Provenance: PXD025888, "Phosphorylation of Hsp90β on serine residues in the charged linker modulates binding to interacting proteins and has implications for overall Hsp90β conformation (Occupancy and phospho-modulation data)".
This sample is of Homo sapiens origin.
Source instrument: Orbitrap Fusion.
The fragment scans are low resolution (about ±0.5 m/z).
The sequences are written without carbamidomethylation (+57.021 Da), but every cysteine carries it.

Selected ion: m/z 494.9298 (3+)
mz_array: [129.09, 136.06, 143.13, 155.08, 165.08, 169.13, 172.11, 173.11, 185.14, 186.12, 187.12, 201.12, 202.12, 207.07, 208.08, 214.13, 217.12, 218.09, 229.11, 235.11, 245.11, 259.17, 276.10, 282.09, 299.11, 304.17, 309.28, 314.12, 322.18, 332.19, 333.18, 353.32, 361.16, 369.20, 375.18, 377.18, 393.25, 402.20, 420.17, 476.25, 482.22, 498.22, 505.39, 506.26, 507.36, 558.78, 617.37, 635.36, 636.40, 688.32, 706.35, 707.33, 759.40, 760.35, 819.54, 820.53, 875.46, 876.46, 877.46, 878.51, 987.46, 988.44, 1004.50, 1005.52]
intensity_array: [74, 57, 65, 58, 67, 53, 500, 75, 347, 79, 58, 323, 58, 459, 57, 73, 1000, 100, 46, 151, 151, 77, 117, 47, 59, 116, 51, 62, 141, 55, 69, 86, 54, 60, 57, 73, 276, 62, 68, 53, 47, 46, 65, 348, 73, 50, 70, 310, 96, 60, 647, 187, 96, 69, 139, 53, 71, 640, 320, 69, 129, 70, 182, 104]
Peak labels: 185.14 y1 | 217.12 a2 | 245.11 b2 | 304.17 a3 or y2-H2O | 314.12 b3-H2O | 322.18 y2 | 332.19 b3 | 375.18 y3-H2O | 393.25 y3 | 506.26 y4 | 507.36 y4 iso1 | 617.37 y5-H2O | 635.36 y5 | 636.40 y5 iso1 | 688.32 y6-H2O | 706.35 y6 | 707.33 y6 iso1 | 759.40 b7-H2O | 819.54 y7 | 820.53 y7 iso1 | 876.46 y8 | 877.46 y8 iso1 | 987.46 y9-NH3 | 988.44 y9-NH3 iso1 | 1004.50 y9 | 1005.52 y9 iso1
Best hit: MLSFQGLAELAHR(+10) [almost certain, 99%]
Mods: a heavy SILAC label on R13
Molecular formula: C59[13C]6H105N15[15N]4O18S
Calculated mass: 1481.7688 Da
Intensity explained: 61%
Residues whose order the peaks leave open: M1-L2